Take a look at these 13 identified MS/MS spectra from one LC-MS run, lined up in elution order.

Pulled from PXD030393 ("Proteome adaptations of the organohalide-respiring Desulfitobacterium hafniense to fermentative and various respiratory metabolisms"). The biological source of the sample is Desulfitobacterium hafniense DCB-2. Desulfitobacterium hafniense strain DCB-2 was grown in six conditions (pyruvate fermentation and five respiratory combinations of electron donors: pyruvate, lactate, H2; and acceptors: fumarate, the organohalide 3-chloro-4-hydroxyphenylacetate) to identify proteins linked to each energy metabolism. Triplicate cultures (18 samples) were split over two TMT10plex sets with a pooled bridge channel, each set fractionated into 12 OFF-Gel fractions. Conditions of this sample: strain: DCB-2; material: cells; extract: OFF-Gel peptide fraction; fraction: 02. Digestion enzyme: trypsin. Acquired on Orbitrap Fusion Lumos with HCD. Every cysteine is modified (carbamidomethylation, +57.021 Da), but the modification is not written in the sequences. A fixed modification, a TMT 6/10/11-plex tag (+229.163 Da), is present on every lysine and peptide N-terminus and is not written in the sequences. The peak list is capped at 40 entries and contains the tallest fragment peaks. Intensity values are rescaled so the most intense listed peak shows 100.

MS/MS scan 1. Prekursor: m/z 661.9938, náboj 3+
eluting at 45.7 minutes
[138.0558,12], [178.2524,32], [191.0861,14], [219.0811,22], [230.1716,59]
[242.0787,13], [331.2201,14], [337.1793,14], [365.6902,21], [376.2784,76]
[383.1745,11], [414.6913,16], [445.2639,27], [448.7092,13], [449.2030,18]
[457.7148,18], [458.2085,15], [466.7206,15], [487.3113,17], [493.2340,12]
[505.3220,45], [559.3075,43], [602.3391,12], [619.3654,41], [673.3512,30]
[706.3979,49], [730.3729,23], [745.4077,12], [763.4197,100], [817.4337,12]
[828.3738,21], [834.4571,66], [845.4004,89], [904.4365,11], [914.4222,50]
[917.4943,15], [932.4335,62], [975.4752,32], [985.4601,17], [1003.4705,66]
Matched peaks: 376.2784 y1; 505.3220 y2; 619.3654 y3; 706.3979 y4; 763.4197 y5; 834.4571 y6; 331.2201 b1; 445.2639 b2; 559.3075 b3; 673.3512 b4; 730.3729 b5; 845.4004 b6; 932.4335 b7; 1003.4705 b8; 487.3113 y2-H2O; 602.3391 y3-NH3; 745.4077 y5-H2O; 817.4337 y6-NH3; 917.4943 y7-CH4SO; 828.3738 b6-NH3; 914.4222 b7-H2O; 985.4601 b8-H2O; 904.4365 a7; 975.4752 a8; 191.0861 int(AM(+15.99)-CO); 219.0811 int(AM(+15.99)); 230.1716 cleaved tag
Suggested sequence: TNNNGDSAM(+15.99)AGSNEK - 0.99
Molecular formula: C72[13C]8H132N22[15N]2O32S
Monoisotopic mass: 1982.9369 Da
Backbone bonds with an ion: 14 of 14
From protein: TRAP dicarboxylate transporter-DctP subunit (Dhaf_1793, B8FQE9)

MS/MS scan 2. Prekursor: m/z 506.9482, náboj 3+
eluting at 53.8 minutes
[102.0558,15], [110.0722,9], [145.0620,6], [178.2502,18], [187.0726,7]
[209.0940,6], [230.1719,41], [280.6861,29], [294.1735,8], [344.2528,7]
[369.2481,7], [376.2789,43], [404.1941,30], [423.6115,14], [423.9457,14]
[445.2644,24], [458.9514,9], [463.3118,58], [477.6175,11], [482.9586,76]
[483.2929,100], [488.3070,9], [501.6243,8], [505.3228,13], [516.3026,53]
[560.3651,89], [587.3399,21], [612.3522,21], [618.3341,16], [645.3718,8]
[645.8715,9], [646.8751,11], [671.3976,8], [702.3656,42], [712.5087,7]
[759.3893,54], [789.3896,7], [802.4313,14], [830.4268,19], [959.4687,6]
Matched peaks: 376.2789 y1; 463.3118 y2; 560.3651 y3; 280.6861 y3²⁺; 445.2644 b2; 516.3026 b3; 587.3399 b4; 702.3656 b5; 759.3893 b6; 830.4268 b7; 959.4687 b8; 671.3976 y4-H2O; 488.3070 a3; 802.4313 a7; 187.0726 int(AD); 102.0558 Imm-E; 230.1719 cleaved tag
Suggested sequence: TNAADGAEPSK - 0.99
Molecular formula: C58[13C]8H109N15[15N]2O23
Monoisotopic mass: 1517.8091 Da
Backbone bonds with an ion: 9 of 10
From protein: Prokaryotic membrane lipoprotein lipid attachment site profile (Dhaf_3206, B8G1H3)

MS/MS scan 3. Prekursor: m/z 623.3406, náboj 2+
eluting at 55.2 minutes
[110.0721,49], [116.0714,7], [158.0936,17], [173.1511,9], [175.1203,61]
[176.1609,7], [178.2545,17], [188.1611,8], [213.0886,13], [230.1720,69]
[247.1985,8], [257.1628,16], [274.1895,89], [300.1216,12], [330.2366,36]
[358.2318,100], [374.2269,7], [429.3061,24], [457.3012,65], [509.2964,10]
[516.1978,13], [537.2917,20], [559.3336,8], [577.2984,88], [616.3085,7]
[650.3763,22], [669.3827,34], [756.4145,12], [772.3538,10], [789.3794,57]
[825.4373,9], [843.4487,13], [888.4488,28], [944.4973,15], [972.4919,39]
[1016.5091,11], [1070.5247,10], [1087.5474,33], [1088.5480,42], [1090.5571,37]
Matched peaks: 175.1203 y1; 274.1895 y2; 577.2984 y5; 789.3794 y7; 888.4488 y8; 358.2318 b1; 457.3012 b2; 669.3827 b4; 756.4145 b5; 843.4487 b6; 972.4919 b7; 158.0936 y1-NH3; 257.1628 y2-NH3; 772.3538 y7-NH3; 825.4373 b6-H2O; 330.2366 a1; 429.3061 a2; 944.4973 a7; 213.0886 int(PD); 300.1216 int(PDS); 516.1978 int(PDSSE); 230.1720 cleaved tag
Suggested sequence: QVPDSSEVR - 0.99
Molecular formula: C49[13C]4H89N14[15N]O19
Monoisotopic mass: 1244.6564 Da
Backbone bonds with an ion: 7 of 8
From protein: Electron transfer flavoprotein small subunit (Dhaf_2776, B8FX81)

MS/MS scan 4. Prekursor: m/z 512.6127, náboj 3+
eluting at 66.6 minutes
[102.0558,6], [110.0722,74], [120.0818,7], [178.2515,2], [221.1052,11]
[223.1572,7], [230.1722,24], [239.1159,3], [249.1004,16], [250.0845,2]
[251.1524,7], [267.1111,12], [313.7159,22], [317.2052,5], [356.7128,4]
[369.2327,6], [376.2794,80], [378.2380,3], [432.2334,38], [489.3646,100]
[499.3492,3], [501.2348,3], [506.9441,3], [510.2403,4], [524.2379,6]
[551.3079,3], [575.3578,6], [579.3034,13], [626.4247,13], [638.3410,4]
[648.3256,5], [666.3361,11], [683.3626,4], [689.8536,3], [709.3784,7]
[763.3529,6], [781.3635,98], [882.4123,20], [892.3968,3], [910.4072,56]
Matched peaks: 376.2794 y1; 489.3646 y2; 626.4247 y3; 313.7159 y3²⁺; 378.2380 y4²⁺; 317.2052 b1; 432.2334 b2; 579.3034 b3; 666.3361 b4; 781.3635 b5; 910.4072 b6; 524.2379 b7²⁺; 369.2327 y4-H2O²⁺; 648.3256 b4-H2O; 763.3529 b5-H2O; 892.3968 b6-H2O; 551.3079 a3; 638.3410 a4; 882.4123 a6; 223.1572 int(HL-CO); 239.1159 int(EH-CO); 249.1004 int(EH-H2O); 251.1524 int(HL); 267.1111 int(EH); 102.0558 Imm-E; 110.0722 Imm-H; 120.0818 Imm-F; 230.1722 cleaved tag
Suggested sequence: SDFSDEHLK - 0.99
Molecular formula: C62[13C]8H108N14[15N]2O22
Monoisotopic mass: 1534.8033 Da
Backbone bonds with an ion: 8 of 8
From protein: Putative PAS/PAC sensor protein (Dhaf_4433, B8FVN6)

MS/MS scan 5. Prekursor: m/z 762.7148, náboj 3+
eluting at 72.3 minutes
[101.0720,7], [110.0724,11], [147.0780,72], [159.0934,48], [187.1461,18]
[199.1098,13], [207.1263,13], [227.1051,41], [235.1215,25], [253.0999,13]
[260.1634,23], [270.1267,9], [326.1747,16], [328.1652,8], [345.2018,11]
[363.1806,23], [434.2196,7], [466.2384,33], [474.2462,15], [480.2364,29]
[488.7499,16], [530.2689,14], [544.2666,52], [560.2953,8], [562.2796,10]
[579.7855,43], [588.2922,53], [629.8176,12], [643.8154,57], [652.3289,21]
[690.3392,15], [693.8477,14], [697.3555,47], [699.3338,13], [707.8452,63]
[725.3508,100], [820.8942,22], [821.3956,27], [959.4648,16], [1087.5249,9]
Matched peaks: 147.0780 y1; 260.1634 y2; 345.2018 b1; 474.2462 b2; 588.2922 b3; 725.3508 b4; 363.1806 b4²⁺; 959.4648 b6; 480.2364 b6²⁺; 1087.5249 b7; 544.2666 b7²⁺; 579.7855 b8²⁺; 643.8154 b9²⁺; 707.8452 b10²⁺; 820.8942 b12²⁺; 530.2689 y4-NH3; 699.3338 b10-NH3²⁺; 560.2953 a3; 697.3555 a4; 199.1098 int(PE-CO); 207.1263 int(HP-CO); 227.1051 int(PE); 235.1215 int(HP); 326.1747 int(PEV); 328.1652 int(QAQ); 434.2196 int(PHQA); 562.2796 int(PHQAQ); 690.3392 int(PHQAQQ); 101.0720 Imm-Q; 110.0724 Imm-H; 159.0934 Imm-W; 821.3956 b12²⁺ iso1
Suggested sequence: DENHPHQAQQPEVWTIQ - 0.99
Molecular formula: C97[13C]4H149N28[15N]O32
Monoisotopic mass: 2285.1028 Da
Backbone bonds with an ion: 12 of 16
From protein: Large ribosomal subunit protein uL13 (rplM, B8FW04)

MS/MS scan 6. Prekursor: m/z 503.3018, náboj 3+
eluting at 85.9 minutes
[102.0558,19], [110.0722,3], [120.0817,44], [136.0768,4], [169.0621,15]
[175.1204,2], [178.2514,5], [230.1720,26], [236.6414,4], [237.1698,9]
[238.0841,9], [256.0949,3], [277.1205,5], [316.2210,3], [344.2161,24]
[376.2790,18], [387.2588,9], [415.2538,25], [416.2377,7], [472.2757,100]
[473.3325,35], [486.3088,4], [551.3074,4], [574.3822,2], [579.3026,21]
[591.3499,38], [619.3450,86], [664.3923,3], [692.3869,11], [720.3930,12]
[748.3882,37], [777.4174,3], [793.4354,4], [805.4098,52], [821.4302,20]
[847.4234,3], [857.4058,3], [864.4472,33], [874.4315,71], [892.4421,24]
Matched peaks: 376.2790 y1; 473.3325 y2; 237.1698 y2²⁺; 574.3822 y3; 416.2377 b2; 579.3026 b3; 692.3869 b4; 821.4302 b5; 551.3074 a3; 664.3923 a4; 793.4354 a5; 102.0558 Imm-E; 136.0768 Imm-Y; 230.1720 cleaved tag
Suggested sequence: GEYIELTPK - 0.99
Molecular formula: C64[13C]8H116N12[15N]2O20
Monoisotopic mass: 1506.8699 Da
Backbone bonds with an ion: 7 of 8
From protein: Stage 0 sporulation protein A homolog (Dhaf_4050, B8FT44)

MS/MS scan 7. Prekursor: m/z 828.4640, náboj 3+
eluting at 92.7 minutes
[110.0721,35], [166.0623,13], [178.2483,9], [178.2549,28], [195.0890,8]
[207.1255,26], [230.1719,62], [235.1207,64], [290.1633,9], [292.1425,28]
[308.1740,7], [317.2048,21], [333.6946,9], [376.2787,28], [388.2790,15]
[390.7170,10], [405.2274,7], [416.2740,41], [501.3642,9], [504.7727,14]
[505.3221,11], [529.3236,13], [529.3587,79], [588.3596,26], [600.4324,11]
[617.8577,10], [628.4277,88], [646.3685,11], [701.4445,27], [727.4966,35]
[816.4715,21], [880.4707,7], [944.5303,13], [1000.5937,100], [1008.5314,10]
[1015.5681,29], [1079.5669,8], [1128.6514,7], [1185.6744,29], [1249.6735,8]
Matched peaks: 376.2787 y1; 505.3221 y2; 880.4707 y5; 1008.5314 y6; 504.7727 y6²⁺; 1079.5669 y7; 1249.6735 y9; 317.2048 b1; 416.2740 b2; 529.3587 b3; 628.4277 b4; 727.4966 b5; 1000.5937 b8; 617.8577 b10²⁺; 646.3685 b11²⁺; 588.3596 y3-CH4SO; 701.4445 y4-CH4SO; 816.4715 y5-CH4SO; 944.5303 y6-CH4SO; 1015.5681 y7-CH4SO; 1128.6514 y8-CH4SO; 1185.6744 y9-CH4SO; 388.2790 a2; 501.3642 a3; 600.4324 a4; 195.0890 int(HG); 207.1255 int(PH-CO); 235.1207 int(PH); 292.1425 int(PHG); 308.1740 int(HGI); 405.2274 int(PHGI); 110.0721 Imm-H; 230.1719 cleaved tag
Suggested sequence: SVLVVTGDPHGIAQDIM(+15.99)EK - 0.99
Molecular formula: C103[13C]8H185N25[15N]2O34S
Monoisotopic mass: 2482.3507 Da
Backbone bonds with an ion: 13 of 18
From protein: DUF2179 domain-containing protein (Dhaf_3014, B8FYW4)

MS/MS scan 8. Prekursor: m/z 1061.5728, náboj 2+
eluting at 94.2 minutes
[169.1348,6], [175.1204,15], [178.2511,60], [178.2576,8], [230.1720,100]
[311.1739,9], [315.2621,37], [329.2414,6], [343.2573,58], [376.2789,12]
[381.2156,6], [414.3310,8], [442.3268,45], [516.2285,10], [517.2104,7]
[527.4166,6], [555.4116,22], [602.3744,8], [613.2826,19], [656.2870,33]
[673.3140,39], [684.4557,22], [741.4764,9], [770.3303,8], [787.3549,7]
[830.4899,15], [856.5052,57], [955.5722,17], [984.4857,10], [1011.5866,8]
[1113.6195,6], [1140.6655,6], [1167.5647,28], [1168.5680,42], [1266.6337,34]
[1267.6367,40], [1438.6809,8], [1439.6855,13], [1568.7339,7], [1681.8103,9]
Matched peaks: 175.1204 y1; 673.3140 y6; 787.3549 y7; 1167.5647 y11; 1266.6337 y12; 1438.6809 y14; 343.2573 b1; 442.3268 b2; 555.4116 b3; 684.4557 b4; 741.4764 b5; 856.5052 b6; 955.5722 b7; 656.2870 y6-NH3; 770.3303 y7-NH3; 315.2621 a1; 414.3310 a2; 527.4166 a3; 311.1739 int(PVN); 381.2156 int(VPSP); 230.1720 cleaved tag; 1267.6367 y12 iso1; 1439.6855 y14 iso1
Suggested sequence: IVLEGDVPSPVNPPSGCR - 0.99
Molecular formula: C89[13C]4H153N24[15N]O29S
Monoisotopic mass: 2121.1091 Da
Backbone bonds with an ion: 10 of 17
From protein: Oligopeptide/dipeptide ABC transporter, ATPase subunit (Dhaf_3017, B8FZX9)

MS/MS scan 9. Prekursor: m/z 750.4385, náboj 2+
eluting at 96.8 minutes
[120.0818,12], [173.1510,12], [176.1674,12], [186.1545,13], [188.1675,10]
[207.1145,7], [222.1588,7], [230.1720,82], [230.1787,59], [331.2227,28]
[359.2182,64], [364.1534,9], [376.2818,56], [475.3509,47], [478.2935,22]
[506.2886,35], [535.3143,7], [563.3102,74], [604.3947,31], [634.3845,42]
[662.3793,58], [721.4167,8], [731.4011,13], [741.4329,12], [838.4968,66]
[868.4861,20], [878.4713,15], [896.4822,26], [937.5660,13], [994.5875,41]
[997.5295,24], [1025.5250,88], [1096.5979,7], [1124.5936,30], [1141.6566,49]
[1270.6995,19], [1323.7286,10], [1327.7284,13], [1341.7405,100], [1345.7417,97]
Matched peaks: 376.2818 y1; 475.3509 y2; 604.3947 y3; 838.4968 y5; 937.5660 y6; 994.5875 y7; 1141.6566 y8; 359.2182 b1; 506.2886 b2; 563.3102 b3; 662.3793 b4; 896.4822 b6; 1025.5250 b7; 1124.5936 b8; 731.4011 b5-H2O; 878.4713 b6-H2O; 331.2227 a1; 478.2935 a2; 535.3143 a3; 634.3845 a4; 868.4861 a6; 997.5295 a7; 1096.5979 a8; 741.4329 prec-H2O²⁺; 364.1534 int(SFE); 120.0818 Imm-F; 230.1720 cleaved tag
Suggested sequence: EFGVSFEVK - 0.99
Molecular formula: C65[13C]8H112N12[15N]2O19
Monoisotopic mass: 1498.8437 Da
Backbone bonds with an ion: 7 of 8
From protein: N5-carboxyaminoimidazole ribonucleotide mutase (purE, B8FNZ9)

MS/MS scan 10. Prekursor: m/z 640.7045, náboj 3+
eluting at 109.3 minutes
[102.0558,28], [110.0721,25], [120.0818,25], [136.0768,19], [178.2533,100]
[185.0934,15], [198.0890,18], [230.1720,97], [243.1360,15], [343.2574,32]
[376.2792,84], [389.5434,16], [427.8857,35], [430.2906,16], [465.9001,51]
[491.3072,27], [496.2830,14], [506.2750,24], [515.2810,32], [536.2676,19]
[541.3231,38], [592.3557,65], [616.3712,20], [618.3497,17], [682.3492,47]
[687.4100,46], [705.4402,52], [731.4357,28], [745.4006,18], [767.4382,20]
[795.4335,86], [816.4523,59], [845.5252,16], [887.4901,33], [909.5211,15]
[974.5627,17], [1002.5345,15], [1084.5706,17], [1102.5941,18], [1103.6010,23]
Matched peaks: 376.2792 y1; 491.3072 y2; 592.3557 y3; 705.4402 y4; 343.2574 b1; 430.2906 b2; 616.3712 b3; 687.4100 b4; 816.4523 b5; 887.4901 b6; 1084.5706 b8-H2O; 102.0558 Imm-E; 230.1720 cleaved tag
Suggested sequence: ISWAEANTLLTDK - 0.99
Molecular formula: C81[13C]8H144N18[15N]2O26
Monoisotopic mass: 1919.0770 Da
Backbone bonds with an ion: 10 of 12
From protein: Trimethylamine-N-oxide reductase (Cytochrome c) (Dhaf_4918, B8G0H6)

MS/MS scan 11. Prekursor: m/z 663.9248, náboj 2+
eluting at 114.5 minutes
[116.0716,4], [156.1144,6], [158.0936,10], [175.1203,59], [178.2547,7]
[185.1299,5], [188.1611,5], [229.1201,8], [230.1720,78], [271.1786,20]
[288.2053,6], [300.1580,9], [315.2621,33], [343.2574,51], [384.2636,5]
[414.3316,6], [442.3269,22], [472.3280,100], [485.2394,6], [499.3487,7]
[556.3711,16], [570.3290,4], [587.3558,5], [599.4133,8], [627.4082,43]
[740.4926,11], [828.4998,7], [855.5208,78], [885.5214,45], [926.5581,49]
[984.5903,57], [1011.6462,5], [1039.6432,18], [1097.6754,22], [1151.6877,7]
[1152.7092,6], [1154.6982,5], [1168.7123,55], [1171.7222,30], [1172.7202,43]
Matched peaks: 175.1203 y1; 288.2053 y2; 472.3280 y4; 587.3558 y5; 828.4998 y8; 885.5214 y9; 984.5903 y10; 343.2574 b1; 442.3269 b2; 499.3487 b3; 556.3711 b4; 627.4082 b5; 740.4926 b6; 855.5208 b7; 926.5581 b8; 1039.6432 b9; 158.0936 y1-NH3; 271.1786 y2-NH3; 384.2636 y3-NH3; 570.3290 y5-NH3; 315.2621 a1; 414.3316 a2; 599.4133 a5; 1011.6462 a9; 185.1299 int(AL); 229.1201 int(LD); 300.1580 int(ALD); 230.1720 cleaved tag
Suggested sequence: LVGGALDALLR - 0.99
Molecular formula: C57[13C]4H108N15[15N]O16
Monoisotopic mass: 1325.8234 Da
Backbone bonds with an ion: 10 of 10
From protein: 6,7-dimethyl-8-ribityllumazine synthase (ribH, B8FXB6)

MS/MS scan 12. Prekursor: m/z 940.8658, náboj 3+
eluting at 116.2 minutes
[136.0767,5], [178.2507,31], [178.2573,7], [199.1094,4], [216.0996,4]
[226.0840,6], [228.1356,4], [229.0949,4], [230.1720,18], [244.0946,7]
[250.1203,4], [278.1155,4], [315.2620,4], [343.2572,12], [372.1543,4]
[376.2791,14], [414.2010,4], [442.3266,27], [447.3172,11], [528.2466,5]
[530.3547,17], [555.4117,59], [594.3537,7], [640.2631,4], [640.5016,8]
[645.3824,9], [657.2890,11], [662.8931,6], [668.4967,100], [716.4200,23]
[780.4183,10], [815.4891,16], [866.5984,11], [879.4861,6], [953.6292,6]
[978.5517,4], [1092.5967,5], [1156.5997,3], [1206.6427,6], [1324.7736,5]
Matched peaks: 376.2791 y1; 447.3172 y2; 594.3537 y3; 780.4183 y5; 879.4861 y6; 1156.5997 y8; 343.2572 b1; 442.3266 b2; 555.4117 b3; 668.4967 b4; 866.5984 b6; 953.6292 b7; 1324.7736 b10; 530.3547 y3-CH4SO; 645.3824 y4-CH4SO; 716.4200 y5-CH4SO; 815.4891 y6-CH4SO; 978.5517 y7-CH4SO; 1092.5967 y8-CH4SO; 1206.6427 y9-CH4SO; 315.2620 a1; 640.5016 a4; 199.1094 int(PT); 216.0996 int(SQ); 226.0840 int(NE-H2O); 228.1356 int(LN); 229.0949 int(NN); 244.0946 int(NE); 250.1203 int(NY-CO); 278.1155 int(NY); 372.1543 int(QNE); 414.2010 int(PTSQ); 528.2466 int(PTSQN); 657.2890 int(PTSQNE); 136.0767 Imm-Y; 230.1720 cleaved tag
Suggested sequence: LVLIPTSQNEILNNYVADM(+15.99)AK - 0.99
Molecular formula: C120[13C]8H212N28[15N]2O38S
Monoisotopic mass: 2819.5509 Da
Backbone bonds with an ion: 13 of 20
From protein: Putative ATPase (Dhaf_0125, B8FZB1)

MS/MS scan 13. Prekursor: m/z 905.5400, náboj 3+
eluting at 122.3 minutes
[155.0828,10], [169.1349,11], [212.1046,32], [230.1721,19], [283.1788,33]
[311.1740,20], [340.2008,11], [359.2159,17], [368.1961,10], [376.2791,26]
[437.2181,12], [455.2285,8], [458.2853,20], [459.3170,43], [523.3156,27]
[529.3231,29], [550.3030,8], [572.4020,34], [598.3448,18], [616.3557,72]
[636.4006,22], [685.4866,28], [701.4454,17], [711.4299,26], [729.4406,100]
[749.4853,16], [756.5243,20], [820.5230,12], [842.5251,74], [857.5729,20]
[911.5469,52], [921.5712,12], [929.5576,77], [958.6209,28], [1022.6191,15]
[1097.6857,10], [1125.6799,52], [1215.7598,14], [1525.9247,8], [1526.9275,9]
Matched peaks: 376.2791 y1; 523.3156 y2; 636.4006 y3; 749.4853 y4; 820.5230 y5; 921.5712 y6; 1022.6191 y7; 359.2159 b1; 458.2853 b2; 529.3231 b3; 616.3557 b4; 729.4406 b5; 842.5251 b6; 929.5576 b7; 1125.6799 b9; 459.3170 y2-CH4SO; 572.4020 y3-CH4SO; 685.4866 y4-CH4SO; 756.5243 y5-CH4SO; 857.5729 y6-CH4SO; 958.6209 y7-CH4SO; 1215.7598 y10-CH4SO; 1525.9247 y14-CH4SO; 598.3448 b4-H2O; 711.4299 b5-H2O; 911.5469 b7-H2O; 701.4454 a5; 1097.6857 a9; 155.0828 int(PG); 212.1046 int(PGG); 311.1740 int(VPGG); 368.1961 int(PGGVG); 455.2285 int(PGGVGS); 230.1721 cleaved tag; 1526.9275 y14-CH4SO iso1
Suggested sequence: EVASLISPVPGGVGSLTTALIM(+15.99)K - 0.99
Molecular formula: C116[13C]8H214N26[15N]2O36S
Monoisotopic mass: 2713.5705 Da
Backbone bonds with an ion: 15 of 22
From protein: Bifunctional protein FolD 2 (folD2, Q24UZ7)